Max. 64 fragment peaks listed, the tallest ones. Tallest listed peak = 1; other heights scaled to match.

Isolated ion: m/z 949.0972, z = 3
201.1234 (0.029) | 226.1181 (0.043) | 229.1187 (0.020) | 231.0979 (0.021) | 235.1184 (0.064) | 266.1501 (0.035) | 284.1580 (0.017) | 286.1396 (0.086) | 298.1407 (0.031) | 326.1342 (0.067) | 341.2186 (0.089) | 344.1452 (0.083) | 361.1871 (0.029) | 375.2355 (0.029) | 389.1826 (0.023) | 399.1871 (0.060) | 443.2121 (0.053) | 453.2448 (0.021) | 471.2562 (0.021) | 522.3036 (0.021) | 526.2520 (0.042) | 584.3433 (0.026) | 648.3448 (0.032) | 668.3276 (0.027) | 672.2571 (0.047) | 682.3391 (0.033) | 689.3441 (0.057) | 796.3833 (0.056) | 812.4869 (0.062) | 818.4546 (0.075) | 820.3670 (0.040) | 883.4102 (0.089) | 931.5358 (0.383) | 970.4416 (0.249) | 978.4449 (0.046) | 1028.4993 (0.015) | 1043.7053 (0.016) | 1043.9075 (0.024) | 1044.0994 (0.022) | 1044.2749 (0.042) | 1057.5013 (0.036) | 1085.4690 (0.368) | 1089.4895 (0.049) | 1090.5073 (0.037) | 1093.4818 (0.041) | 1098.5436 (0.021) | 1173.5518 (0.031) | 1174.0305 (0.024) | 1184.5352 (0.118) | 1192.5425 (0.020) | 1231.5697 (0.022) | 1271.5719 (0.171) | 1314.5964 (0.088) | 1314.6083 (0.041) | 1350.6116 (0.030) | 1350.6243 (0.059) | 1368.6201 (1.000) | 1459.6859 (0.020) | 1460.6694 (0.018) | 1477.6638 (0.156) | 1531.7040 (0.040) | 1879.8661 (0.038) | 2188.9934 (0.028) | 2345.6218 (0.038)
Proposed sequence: GVEVDGTGKDMPAGYPSVDSSNC[Carbamidomethyl]FTVR
Estimated confidence: high, 99%
Lower-ranked matches: none
Modified residues: carbamidomethylation on C23 | Precursor mass error: +0.1 ppm | Matched intensity: 62% | Bond coverage: 13 of 26 | Source protein: Uncharacterized protein (NEMVEDRAFT_v1g215658, A7SQ26) | Observed mass: 2844.270 Da
Annotated peaks: {"y3": 375.24, "y4": 522.30, "y5": 682.34, "y6": 796.38, "y7": 883.41, "y8": 970.44, "y9": 1085.47, "y10": 1184.54, "y11": 1271.57, "y12": 1368.62, "b3": 286.14, "b11": 1089.49, "b14": 1314.60, "b15": 1477.66, "y12-H2O": 1350.61, "internal-TV": 201.12, "internal-PAG": 226.12, "internal-VE": 229.12, "internal-EVD-H2O": 326.13, "internal-EVD": 344.15, "internal-PAGY": 389.18, "internal-PSVD": 399.19, "internal-VEVD": 443.21}

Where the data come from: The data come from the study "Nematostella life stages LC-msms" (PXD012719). The sample is from Nematostella vectensis. Digestion of the proteins employed trypsin. Tandem mass spectra were obtained on Q Exactive. Fragment peaks have been charge-reduced to 1+ wherever their charge could be determined.